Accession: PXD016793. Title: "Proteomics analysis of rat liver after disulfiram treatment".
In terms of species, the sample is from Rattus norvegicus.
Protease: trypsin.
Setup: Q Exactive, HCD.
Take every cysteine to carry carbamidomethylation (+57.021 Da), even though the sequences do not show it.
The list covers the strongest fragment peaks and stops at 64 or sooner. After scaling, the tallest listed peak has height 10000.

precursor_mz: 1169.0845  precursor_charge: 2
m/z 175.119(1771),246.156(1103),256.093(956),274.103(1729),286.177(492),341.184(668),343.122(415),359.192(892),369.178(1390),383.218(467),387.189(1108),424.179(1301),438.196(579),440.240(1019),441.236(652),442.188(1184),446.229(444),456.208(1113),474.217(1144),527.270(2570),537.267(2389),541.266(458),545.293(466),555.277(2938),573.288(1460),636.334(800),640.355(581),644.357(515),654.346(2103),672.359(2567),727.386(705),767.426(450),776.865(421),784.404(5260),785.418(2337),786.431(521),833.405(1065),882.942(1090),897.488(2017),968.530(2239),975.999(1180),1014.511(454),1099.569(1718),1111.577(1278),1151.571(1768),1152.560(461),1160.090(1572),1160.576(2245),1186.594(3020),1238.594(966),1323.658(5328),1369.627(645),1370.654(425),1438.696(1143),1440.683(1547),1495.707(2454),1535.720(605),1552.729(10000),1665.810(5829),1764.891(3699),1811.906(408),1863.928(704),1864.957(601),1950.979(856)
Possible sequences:
1. N[Deamidated]GTISVVLGGDHSMAIGSISGHAR | high, 99%
Mods: deamidation on N1
Elemental formula: C97H161N31O34S
Monoisotopic mass: 2336.1543 Da
Precursor mass error: +0.1 ppm
Intensity explained: 86%
Cleavages seen: 22 of 23
Protein: Arginase-1 (Arg1, P07824)
Protein positions: 90-113
Taxon: Rattus norvegicus
Precursor neutral mass: 2336.154 Da
Explained peaks: {"y1+": 175.119, "y2+": 246.156, "y3+": 383.218, "y4+": 440.240, "y5+": 527.270, "y6+": 640.355, "y7+": 727.386, "y8+": 784.404, "y9+": 897.488, "y10+": 968.530, "y11+": 1099.569, "y12+": 1186.594, "y13+": 1323.658, "y14+": 1438.696, "y15+": 1495.707, "y16+": 1552.729, "y16++": 776.865, "y17+": 1665.810, "y17++": 833.405, "y18+": 1764.891, "y18++": 882.942, "y19+": 1863.928, "y20+": 1950.979, "y20++": 975.999, "y23++": 1111.577, "b3+": 274.103, "b4+": 387.189, "b5+": 474.217, "b6+": 573.288, "b7+": 672.359, "b11+": 1014.511, "b12+": 1151.571, "b13+": 1238.594, "b14+": 1369.627, "b15+": 1440.683, "y16-NH3+": 1535.720, "b3-H2O+": 256.093, "b4-H2O+": 369.178, "b5-H2O+": 456.208, "b6-H2O+": 555.277, "b7-H2O+": 654.346, "b8-H2O+": 767.426, "a4+": 359.192, "a6+": 545.293, "a7+": 644.357, "precursor-H2O++": 1160.090, "precursor-NH3++": 1160.576, "int SVV": 286.177}